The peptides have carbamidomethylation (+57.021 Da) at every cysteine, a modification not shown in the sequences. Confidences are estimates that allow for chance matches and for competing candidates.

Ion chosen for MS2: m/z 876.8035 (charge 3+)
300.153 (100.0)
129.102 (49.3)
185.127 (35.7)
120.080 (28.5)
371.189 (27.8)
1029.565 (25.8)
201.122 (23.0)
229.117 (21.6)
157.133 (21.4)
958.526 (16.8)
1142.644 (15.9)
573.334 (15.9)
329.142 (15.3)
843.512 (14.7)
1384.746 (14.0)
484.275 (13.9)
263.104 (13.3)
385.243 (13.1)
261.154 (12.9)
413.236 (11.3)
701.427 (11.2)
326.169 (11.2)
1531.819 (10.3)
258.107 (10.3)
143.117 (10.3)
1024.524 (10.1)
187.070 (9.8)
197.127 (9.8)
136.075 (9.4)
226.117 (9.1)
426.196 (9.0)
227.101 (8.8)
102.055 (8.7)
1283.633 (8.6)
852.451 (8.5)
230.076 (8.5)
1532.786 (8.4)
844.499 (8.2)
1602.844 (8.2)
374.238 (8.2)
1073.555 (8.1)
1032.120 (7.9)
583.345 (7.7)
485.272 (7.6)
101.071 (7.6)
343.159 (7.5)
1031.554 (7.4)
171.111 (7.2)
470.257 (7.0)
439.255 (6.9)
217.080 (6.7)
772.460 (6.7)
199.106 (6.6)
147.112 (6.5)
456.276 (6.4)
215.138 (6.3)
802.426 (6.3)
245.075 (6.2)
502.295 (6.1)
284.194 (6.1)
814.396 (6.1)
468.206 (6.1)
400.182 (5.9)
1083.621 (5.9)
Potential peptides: {"LADLAVNDLTAFNQLADAAKAQLNK": 0.99}
Backbone bonds with an ion: 19 of 24
From protein: Large ribosomal subunit protein bL20 (rplT, P55873)
Taxon: Bacillus subtilis
Precursor neutral mass: 2627.389 Da
Peptide ends: one end was not made by the enzyme
Order not fixed by the main ion series: L1-A2, N7-L9, N13-Q14, D17-A18
Peak annotations:
  101.071 imm. Q
  120.080 imm. F
  129.102 y1-H2O
  143.117 int. AV-CO
  147.112 y1
  157.133 a2
  171.111 int. AV
  185.127 b2
  187.070 int. AD
  197.127 int. LT-H2O
  201.122 int. DL-CO
  215.138 int. LT
  229.117 int. DL
  230.076 int. ND
  258.107 int. ADA
  261.154 y2
  284.194 int. LAV
  300.153 b3
  329.142 int. VND
  343.159 int. NDL
  371.189 int. ADLA
  374.238 y3
  385.243 a4
  400.182 int. AVND
  413.236 b4
  456.276 a5
  484.275 b5
  485.272 y4-NH3
  502.295 y4
  573.334 y5
  583.345 b6
  701.427 y6
  772.460 y7
  852.451 y16 2+
  958.526 y9
  1029.565 y10
  1142.644 y11
  1384.746 y13
  1531.819 y14
  1602.844 y15

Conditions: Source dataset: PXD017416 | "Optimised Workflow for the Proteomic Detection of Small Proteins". Biological source: Bacillus subtilis subsp. subtilis str. 168. Conditions of this sample: strain: 168 trp+; material: cells (intracellular proteins); extract: Lys-C digest; method: Q Exactive, HCD. Which fragmentation method? HCD.